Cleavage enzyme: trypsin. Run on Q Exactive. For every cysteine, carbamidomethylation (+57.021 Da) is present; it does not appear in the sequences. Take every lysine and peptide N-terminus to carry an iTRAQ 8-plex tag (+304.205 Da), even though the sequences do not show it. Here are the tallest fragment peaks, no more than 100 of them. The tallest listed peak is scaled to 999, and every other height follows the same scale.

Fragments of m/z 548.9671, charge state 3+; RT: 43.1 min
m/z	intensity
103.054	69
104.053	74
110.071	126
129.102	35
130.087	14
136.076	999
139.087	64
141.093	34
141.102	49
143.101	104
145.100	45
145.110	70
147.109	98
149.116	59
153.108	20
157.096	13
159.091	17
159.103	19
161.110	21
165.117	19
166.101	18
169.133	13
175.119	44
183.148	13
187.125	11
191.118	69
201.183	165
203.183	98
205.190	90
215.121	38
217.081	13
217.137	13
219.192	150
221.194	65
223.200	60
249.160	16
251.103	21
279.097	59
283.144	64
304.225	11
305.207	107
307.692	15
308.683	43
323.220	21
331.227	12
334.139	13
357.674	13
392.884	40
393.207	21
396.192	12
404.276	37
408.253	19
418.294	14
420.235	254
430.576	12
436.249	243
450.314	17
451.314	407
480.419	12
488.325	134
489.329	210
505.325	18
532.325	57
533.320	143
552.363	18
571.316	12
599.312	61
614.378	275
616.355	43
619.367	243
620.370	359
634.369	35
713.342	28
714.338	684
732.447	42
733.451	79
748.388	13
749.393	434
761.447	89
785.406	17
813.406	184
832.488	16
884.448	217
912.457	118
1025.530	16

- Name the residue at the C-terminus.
  Lysine [K].

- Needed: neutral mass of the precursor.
  The calculation (m/z − 1.00728) × 3 returns 1643.879 Da.

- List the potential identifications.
  MYDVAFYK
Match confidence: almost certain, 99%

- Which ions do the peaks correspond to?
  136.076: imm(Y), 714.338: b3, 451.314: y1, 614.378: y2, 436.249: b1, 884.448: b5, 813.406: b4, 761.447: y3, 104.053: imm(M), 599.312: b2, 279.097: int(YD), 251.103: int(YD-CO), 408.253: a1, 785.406: a4, 832.488: y4, 307.692: y2²⁺, 571.316: a2

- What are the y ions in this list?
  y1, y2, y3 and y4.

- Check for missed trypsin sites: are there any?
  None.

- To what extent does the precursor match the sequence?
  With a calculated m/z of 548.9687, the error comes to -2.9 ppm.